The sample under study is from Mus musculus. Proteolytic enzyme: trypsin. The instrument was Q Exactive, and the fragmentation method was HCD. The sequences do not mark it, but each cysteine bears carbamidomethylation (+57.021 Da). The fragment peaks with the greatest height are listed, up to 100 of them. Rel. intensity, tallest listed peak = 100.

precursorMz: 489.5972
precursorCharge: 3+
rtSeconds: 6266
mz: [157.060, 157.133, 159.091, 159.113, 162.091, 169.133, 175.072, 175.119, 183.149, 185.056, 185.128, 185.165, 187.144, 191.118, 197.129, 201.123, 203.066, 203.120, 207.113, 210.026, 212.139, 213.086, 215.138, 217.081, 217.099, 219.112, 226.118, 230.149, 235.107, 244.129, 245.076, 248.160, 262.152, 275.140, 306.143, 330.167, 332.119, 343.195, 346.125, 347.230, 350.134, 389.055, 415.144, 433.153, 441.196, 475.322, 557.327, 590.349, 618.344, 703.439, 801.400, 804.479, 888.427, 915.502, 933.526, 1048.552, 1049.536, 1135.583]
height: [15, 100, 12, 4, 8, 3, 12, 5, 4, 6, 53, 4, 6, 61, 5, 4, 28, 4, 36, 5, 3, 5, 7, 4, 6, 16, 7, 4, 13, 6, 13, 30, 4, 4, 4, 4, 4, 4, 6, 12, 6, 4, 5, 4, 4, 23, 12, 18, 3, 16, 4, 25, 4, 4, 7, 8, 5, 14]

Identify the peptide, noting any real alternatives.
  LAFSDETLDKVTK	99%

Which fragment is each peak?
157.133 a2; 175.072 int SD-CO; 185.056 int SD-H2O; 185.128 b2; 187.144 int TL-CO; 191.118 int AF-CO; 197.129 int TL-H2O; 201.123 int VT; 203.066 int SD; 207.113 int FS-CO; 215.138 int TL; 217.081 int DE-CO; 217.099 int FS-H2O; 219.112 int AF; 230.149 y2-H2O; 235.107 int FS; 244.129 int DK; 245.076 int DE; 248.160 y2; 306.143 int AFS; 330.167 int TLD; 343.195 int DKV; 346.125 int DET; 347.230 y3; 350.134 int FSD; 433.153 int SDET; 475.322 y4; 590.349 y5; 703.439 y6; 804.479 y7; 933.526 y8; 1048.552 y9; 1135.583 y10